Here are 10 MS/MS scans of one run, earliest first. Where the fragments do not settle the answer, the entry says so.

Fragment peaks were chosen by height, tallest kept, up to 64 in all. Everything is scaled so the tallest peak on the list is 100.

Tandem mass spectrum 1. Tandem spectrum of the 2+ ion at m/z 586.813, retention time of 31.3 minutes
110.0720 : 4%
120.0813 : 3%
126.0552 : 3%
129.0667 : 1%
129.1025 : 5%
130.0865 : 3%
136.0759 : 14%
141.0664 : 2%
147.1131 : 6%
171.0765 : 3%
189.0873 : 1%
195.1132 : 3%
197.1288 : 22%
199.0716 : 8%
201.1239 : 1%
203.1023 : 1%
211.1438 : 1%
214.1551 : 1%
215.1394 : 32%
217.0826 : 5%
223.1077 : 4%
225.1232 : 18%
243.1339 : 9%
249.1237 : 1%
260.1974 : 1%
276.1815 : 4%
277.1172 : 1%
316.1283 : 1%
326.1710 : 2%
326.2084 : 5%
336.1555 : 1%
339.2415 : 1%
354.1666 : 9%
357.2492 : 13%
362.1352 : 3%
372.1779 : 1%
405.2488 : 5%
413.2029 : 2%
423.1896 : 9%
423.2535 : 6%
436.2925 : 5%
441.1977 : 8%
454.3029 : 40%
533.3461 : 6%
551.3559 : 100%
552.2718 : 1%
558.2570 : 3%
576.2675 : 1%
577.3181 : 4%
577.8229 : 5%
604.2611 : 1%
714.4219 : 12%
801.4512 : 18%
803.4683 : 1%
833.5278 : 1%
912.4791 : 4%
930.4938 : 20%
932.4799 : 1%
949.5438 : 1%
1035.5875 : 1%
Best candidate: Q(deam)LESYPPPLK [0.99]
Fragment matches:
ion	m/z
y1-H2O	129.1025
y1-NH3	130.0865
immonium Y	136.0759
y1	147.1131
int ES-CO	189.0873
int PP	195.1132
int ES-H2O	199.0716
int PL	211.1438
a2	215.1394
int ES	217.0826
b2-H2O	225.1232
b2	243.1339
y2	260.1974
y5++	276.1815
y3-H2O	339.2415
b3-H2O	354.1666
y3	357.2492
b3	372.1779
int PPPL	405.2488
y4-H2O	436.2925
b4-H2O	441.1977
y4	454.3029
y5	551.3559
b5-H2O	604.2611
y6	714.4219
y7	801.4512
y8-H2O	912.4791
y8	930.4938

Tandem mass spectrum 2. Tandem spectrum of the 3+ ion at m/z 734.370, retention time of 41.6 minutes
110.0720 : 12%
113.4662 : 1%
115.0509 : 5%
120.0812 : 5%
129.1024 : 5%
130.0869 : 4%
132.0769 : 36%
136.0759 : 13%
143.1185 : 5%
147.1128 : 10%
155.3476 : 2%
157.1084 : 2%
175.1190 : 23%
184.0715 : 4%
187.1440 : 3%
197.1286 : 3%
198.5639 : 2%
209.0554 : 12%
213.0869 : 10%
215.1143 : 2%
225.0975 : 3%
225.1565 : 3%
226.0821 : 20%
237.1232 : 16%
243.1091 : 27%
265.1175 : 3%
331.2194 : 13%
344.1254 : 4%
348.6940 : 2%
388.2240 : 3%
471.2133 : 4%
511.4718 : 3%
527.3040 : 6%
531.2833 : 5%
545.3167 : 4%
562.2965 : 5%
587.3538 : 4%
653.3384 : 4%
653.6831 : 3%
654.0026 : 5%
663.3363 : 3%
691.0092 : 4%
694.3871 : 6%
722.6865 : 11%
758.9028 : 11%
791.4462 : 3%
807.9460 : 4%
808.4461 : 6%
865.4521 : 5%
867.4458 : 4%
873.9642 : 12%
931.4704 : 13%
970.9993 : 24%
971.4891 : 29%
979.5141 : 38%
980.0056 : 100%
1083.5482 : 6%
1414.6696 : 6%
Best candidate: NQPDMVELLVHHGADVN(deam)RR [0.99]
Fragment matches:
ion	m/z
immonium H	110.0720
y1-H2O	157.1084
y1	175.1190
int PD	213.0869
a2	215.1143
b2-H2O	225.0975
b2-NH3	226.0821
b2	243.1091
y2	331.2194
int PDM	344.1254
y4-H2O	527.3040
y4	545.3167
y12++	694.3871
y13++	758.9028
y14++	808.4461
y15-NH3++	865.4521
y15++	873.9642
y16++	931.4704
y17-H2O++	970.9993
y17-NH3++	971.4891
y17++	980.0056

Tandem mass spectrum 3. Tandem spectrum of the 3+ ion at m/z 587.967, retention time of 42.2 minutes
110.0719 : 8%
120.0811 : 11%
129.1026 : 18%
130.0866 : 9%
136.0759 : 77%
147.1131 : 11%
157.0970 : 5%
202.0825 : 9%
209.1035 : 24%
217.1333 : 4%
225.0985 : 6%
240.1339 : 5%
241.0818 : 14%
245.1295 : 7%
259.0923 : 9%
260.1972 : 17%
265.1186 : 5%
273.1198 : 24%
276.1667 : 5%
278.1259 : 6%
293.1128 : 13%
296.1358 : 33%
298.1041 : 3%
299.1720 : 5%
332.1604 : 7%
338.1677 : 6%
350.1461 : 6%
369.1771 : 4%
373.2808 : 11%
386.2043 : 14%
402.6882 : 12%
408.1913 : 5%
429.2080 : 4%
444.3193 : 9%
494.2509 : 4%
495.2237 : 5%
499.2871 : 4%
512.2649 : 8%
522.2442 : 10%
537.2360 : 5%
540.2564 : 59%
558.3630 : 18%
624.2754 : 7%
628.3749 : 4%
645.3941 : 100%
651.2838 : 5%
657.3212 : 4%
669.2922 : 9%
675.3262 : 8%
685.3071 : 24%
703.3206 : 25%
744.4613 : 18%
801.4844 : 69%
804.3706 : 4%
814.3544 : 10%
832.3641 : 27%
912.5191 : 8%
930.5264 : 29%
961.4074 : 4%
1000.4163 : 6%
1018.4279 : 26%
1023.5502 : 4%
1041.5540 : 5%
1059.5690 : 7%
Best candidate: AHSPFYQ(deam)EGVSNALLK [0.98]
Fragment matches:
ion	m/z
immonium H	110.0719
immonium F	120.0811
y1-H2O	129.1026
y1-NH3	130.0866
immonium Y	136.0759
y1	147.1131
int GV	157.0970
int SN	202.0825
b2	209.1035
int PF-CO	217.1333
int HS	225.0985
int Q(deam)E-H2O	241.0818
int PF	245.1295
int Q(deam)E	259.0923
y2	260.1972
int YQ(deam)-CO	265.1186
int SNA	273.1198
b3-H2O	278.1259
int YQ(deam)	293.1128
b3	296.1358
int NAL	299.1720
int SPF	332.1604
y3	373.2808
int SNAL	386.2043
int PFY	408.1913
y4	444.3193
int SPFY	495.2237
a5	512.2649
b5-H2O	522.2442
int PFYQ(deam)	537.2360
b5	540.2564
y5	558.3630
y6	645.3941
a6	675.3262
b6-H2O	685.3071
b6	703.3206
y7	744.4613
y8	801.4844
a7	804.3706
b7-H2O	814.3544
b7	832.3641
y9-H2O	912.5191
y9	930.5264
b8	961.4074
b9-H2O	1000.4163
b9	1018.4279
y10-H2O	1041.5540
y10	1059.5690

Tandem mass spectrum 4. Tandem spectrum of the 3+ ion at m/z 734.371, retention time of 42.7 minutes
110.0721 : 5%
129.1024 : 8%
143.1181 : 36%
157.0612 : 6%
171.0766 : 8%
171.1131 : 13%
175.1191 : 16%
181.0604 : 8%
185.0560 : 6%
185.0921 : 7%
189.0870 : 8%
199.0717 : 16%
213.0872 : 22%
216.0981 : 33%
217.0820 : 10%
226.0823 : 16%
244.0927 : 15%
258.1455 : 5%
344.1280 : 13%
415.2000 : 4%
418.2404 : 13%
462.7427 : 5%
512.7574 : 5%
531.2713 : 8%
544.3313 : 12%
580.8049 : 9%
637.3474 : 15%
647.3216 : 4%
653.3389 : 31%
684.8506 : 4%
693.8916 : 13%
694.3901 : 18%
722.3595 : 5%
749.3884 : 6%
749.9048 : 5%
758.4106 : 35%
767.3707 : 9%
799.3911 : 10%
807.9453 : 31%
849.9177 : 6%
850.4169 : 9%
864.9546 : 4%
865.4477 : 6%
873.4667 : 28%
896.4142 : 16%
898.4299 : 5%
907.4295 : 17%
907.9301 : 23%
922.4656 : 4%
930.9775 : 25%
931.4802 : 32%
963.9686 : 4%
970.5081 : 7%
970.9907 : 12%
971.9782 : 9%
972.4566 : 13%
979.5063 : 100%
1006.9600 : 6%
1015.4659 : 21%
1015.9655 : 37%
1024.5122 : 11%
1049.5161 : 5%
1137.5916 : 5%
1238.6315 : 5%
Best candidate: N(deam)QPDMVELLVHHGADVNRR [0.60]; alternatively NQ(deam)PDMVELLVHHGADVNRR [0.20]; alternatively NQPDMVELLVHHGADVNRR selected as M+1 [0.15]
Fragment matches (top candidate):
ion	m/z
immonium H	110.0721
y1	175.1191
int PD-CO	185.0921
int PD	213.0872
a2	216.0981
b2-H2O	226.0823
b2	244.0927
int PDM	344.1280
y8++	462.7427
y9++	531.2713
y4	544.3313
y10++	580.8049
y11++	637.3474
y17+++	653.3389
y12++	693.8916
y12++ iso1	694.3901
y13-NH3++	749.9048
y13++	758.4106
y14++	807.9453
y15-NH3++	864.9546
y15++	873.4667
y16-NH3++	922.4656
y16++	930.9775
y16++ iso1	931.4802
y17-H2O++	970.5081
y17-NH3++	970.9907
y17++	979.5063

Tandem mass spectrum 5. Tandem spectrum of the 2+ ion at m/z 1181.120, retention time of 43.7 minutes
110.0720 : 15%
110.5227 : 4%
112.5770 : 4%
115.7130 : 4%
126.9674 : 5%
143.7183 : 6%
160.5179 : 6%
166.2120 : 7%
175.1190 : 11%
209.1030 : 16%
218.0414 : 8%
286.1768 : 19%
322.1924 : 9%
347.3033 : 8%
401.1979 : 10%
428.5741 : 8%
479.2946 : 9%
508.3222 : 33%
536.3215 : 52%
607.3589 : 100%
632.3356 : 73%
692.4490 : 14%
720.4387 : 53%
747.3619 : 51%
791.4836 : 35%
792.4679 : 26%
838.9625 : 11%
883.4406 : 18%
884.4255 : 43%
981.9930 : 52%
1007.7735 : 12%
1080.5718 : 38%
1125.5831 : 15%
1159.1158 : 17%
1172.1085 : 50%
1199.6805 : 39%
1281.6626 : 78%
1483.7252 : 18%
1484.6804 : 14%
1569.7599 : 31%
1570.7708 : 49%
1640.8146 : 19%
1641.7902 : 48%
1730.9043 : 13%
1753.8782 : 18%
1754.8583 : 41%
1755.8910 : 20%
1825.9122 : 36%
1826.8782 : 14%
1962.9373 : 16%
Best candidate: TALLHALASSDGVQIHN(deam)TENIR [0.90]
Fragment matches:
ion	m/z
immonium H	110.0720
y1	175.1190
int HA	209.1030
b3	286.1768
b5	536.3215
b6	607.3589
y5	632.3356
a7	692.4490
b7	720.4387
y6	747.3619
b8	791.4836
y7	884.4255
y18++	981.9930
b11	1080.5718
y9	1125.5831
parent-H2O++	1172.1085
y11	1281.6626
y13	1483.7252
y14	1570.7708
y15	1641.7902
y16	1754.8583
y17	1825.9122
y18	1962.9373

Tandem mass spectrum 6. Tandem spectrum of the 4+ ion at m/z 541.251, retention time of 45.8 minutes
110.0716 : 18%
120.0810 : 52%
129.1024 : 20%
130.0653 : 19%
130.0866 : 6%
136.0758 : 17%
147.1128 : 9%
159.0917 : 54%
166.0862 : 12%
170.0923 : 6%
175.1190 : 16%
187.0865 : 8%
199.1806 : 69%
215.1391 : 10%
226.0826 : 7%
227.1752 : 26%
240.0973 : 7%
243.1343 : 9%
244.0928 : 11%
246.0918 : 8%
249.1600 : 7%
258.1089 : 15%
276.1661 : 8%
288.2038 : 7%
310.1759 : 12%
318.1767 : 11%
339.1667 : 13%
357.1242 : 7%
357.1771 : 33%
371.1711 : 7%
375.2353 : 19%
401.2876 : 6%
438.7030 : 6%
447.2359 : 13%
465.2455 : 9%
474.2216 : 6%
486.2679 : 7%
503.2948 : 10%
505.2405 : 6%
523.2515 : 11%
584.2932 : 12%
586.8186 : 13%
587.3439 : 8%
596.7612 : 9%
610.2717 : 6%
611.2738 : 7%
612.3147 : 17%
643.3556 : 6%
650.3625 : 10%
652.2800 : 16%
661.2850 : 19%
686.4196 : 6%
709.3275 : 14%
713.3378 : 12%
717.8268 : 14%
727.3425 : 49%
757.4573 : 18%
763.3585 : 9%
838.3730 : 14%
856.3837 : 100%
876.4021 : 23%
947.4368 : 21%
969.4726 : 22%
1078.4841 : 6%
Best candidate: QEVPSWLENMAYEHHYK selected as M+1 [0.90]
Fragment matches:
ion	m/z
immonium H	110.0716
y1-H2O	129.1024
y1-NH3	130.0866
immonium Y	136.0758
y1	147.1128
immonium W	159.0917
int LE-CO	215.1391
int EN-H2O	226.0826
b2-H2O	240.0973
int LE	243.1343
int EN	244.0928
int NM	246.0918
b2	258.1089
y2	310.1759
b3-H2O	339.1667
b3	357.1771
int PSW	371.1711
y6++	438.7030
y3	447.2359
y7++	474.2216
b5-H2O	523.2515
y4	584.2932
y9++	596.7612
y10-H2O++	652.2800
y10++	661.2850
b6-H2O	709.3275
y5	713.3378
y11++	717.8268
b6	727.3425
y6	876.4021
y7	947.4368
b8	969.4726
y8	1078.4841

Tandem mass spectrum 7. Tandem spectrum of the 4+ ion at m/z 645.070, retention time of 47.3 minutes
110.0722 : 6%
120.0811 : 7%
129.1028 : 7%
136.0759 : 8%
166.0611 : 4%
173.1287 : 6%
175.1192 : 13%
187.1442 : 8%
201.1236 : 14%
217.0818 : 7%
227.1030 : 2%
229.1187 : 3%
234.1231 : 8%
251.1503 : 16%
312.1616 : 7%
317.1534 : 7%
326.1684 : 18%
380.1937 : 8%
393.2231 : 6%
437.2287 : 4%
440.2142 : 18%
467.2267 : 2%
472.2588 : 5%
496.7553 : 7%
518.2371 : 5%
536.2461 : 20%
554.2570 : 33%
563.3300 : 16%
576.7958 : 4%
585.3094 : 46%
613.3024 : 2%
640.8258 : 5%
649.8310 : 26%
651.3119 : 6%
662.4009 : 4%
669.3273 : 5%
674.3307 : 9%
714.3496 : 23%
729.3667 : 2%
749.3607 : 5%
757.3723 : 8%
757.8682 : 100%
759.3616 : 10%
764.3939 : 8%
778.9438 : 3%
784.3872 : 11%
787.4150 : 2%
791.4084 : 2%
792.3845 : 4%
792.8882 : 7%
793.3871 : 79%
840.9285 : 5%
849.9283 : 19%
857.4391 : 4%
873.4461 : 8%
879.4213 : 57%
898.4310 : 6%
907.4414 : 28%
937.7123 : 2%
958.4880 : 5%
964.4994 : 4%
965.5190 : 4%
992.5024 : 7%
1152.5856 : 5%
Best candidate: IHESSPLDLASEEPERLPC(cam)LQ(deam)R [0.99]
Fragment matches:
ion	m/z
immonium H	110.0722
y1	175.1192
int LD-CO	201.1236
int ES	217.0818
int EP	227.1030
int LD	229.1187
b2	251.1503
b6-H2O++	317.1534
int PLD	326.1684
b3	380.1937
b8++	440.2142
b4	467.2267
y7++	472.2588
b9++	496.7553
b5-H2O	536.2461
b5	554.2570
y9-NH3++	576.7958
y9++	585.3094
y10++	649.8310
b6	651.3119
y5	674.3307
y11++	714.3496
y12-NH3++	749.3607
y12++	757.8682
b7	764.3939
y13-H2O++	784.3872
y6	787.4150
y13++	793.3871
y14-H2O++	840.9285
y14++	849.9283
b8	879.4213
y15-H2O++	898.4310
y15++	907.4414
b9	992.5024
y9-NH3	1152.5856

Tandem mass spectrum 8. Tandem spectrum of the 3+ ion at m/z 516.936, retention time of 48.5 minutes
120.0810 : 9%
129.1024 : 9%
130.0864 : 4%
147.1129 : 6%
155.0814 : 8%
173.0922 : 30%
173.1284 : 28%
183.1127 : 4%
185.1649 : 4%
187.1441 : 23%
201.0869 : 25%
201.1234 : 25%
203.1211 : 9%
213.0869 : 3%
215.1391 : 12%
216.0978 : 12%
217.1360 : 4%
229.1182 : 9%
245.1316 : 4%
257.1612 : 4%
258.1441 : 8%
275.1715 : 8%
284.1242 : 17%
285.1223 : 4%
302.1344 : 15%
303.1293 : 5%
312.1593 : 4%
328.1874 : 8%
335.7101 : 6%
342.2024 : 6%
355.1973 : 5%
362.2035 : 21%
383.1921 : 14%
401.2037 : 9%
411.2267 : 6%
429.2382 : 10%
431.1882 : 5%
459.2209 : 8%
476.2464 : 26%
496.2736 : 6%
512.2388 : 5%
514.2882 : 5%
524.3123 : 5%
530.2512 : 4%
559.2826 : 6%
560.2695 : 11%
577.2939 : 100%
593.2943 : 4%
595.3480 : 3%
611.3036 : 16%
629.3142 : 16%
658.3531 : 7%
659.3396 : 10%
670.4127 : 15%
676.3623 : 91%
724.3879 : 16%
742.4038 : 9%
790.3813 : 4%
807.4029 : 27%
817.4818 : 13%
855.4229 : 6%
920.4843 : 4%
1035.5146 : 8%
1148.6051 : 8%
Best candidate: AETVLDLMVTNSQK [0.99]
Fragment matches:
ion	m/z
y1-H2O	129.1024
y1-NH3	130.0864
y1	147.1129
a2	173.0922
int TV-CO	173.1284
int TV-H2O	183.1127
b2	201.0869
int TV	201.1234
int TN	216.0978
int LM-CO	217.1360
int LD	229.1182
int LM	245.1316
y2-H2O	257.1612
y2-NH3	258.1441
y2	275.1715
b3-H2O	284.1242
b3	302.1344
int TNS	303.1293
int VLD	328.1874
int LDL	342.2024
y3	362.2035
b4-H2O	383.1921
b4	401.2037
int TNSQ	431.1882
y4-NH3	459.2209
y4	476.2464
b5-H2O	496.2736
b5	514.2882
y5-H2O	559.2826
y5-NH3	560.2695
y5	577.2939
b6-H2O	611.3036
b6	629.3142
y6-H2O	658.3531
y6-NH3	659.3396
y6	676.3623
b7-H2O	724.3879
b7	742.4038
y7-NH3	790.3813
y7	807.4029
b8-H2O	855.4229
y8	920.4843
y9	1035.5146
y10	1148.6051

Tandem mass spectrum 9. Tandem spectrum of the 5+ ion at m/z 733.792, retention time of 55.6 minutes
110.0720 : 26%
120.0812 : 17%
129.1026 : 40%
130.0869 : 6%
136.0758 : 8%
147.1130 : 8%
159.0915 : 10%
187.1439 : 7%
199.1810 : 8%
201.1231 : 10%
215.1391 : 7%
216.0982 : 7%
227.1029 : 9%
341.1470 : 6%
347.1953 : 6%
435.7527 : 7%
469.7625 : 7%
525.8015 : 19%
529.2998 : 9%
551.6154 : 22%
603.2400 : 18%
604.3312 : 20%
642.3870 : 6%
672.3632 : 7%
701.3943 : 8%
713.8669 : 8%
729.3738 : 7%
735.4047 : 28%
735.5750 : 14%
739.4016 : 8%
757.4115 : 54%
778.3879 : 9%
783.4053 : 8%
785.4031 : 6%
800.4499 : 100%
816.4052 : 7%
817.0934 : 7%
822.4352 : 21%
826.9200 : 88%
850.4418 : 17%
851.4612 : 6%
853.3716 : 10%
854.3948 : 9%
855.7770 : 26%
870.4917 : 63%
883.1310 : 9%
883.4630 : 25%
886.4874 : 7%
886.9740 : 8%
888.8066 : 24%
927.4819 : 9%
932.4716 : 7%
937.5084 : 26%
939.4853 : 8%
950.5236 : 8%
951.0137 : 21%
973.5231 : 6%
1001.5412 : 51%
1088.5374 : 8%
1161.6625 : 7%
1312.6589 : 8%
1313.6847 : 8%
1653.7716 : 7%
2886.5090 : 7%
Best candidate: KAETVLDLMVTNSQKLQLPENFDIHPVGSLAEK [0.99]
Fragment matches:
ion	m/z
immonium H	110.0720
immonium F	120.0812
y1-H2O	129.1026
y1-NH3	130.0869
y1	147.1130
int TV	201.1231
int TN	216.0982
int PE	227.1029
int PEN	341.1470
y3	347.1953
b8++	435.7527
y10++	525.8015
b5	529.2998
y15+++	551.6154
int PENFD	603.2400
y6	604.3312
b6	642.3870
y13++	713.8669
b7-H2O	739.4016
b7	757.4115
y14++	778.3879
y8	800.4499
y15++	826.9200
y23+++	855.7770
b8	870.4917
y16++	883.4630
b16++	886.4874
y24+++	888.8066
y25+++	932.4716
y9	937.5084
b17++	950.5236
b9	1001.5412

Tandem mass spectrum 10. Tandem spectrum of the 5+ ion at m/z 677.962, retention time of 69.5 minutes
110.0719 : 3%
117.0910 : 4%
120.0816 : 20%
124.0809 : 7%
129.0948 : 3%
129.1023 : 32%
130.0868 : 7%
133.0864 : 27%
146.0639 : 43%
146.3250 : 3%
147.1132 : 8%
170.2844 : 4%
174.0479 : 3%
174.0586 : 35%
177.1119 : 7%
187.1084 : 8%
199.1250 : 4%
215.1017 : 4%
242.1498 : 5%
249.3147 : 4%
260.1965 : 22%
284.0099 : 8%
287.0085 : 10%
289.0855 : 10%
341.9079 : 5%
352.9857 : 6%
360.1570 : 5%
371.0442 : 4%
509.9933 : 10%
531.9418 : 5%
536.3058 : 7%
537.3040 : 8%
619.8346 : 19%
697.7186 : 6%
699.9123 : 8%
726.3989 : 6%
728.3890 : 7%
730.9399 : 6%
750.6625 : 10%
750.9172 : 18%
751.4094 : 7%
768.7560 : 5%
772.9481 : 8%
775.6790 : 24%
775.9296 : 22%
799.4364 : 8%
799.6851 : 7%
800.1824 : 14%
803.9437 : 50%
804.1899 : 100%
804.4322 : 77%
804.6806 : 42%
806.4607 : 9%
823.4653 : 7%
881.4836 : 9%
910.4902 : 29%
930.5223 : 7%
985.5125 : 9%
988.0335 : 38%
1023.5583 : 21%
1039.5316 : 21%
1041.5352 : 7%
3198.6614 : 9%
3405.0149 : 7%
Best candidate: (ac)-MDVFLMIRRHKTTIFTDAKESSTVFELK [0.90]
Fragment matches:
ion	m/z
immonium H	110.0719
immonium F	120.0816
y1-H2O	129.1023
y1-NH3	130.0868
a1	146.0639
y1	147.1132
b1	174.0586
y2	260.1965
b2	289.0855
a3	360.1570
y4	536.3058
y11++	619.8346
b11-H2O++	726.3989
y7	823.4653
y8	910.4902
y9	1039.5316

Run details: Origin (species): Homo sapiens. Protein cleavage by trypsin. For these spectra the fragmentation method was HCD.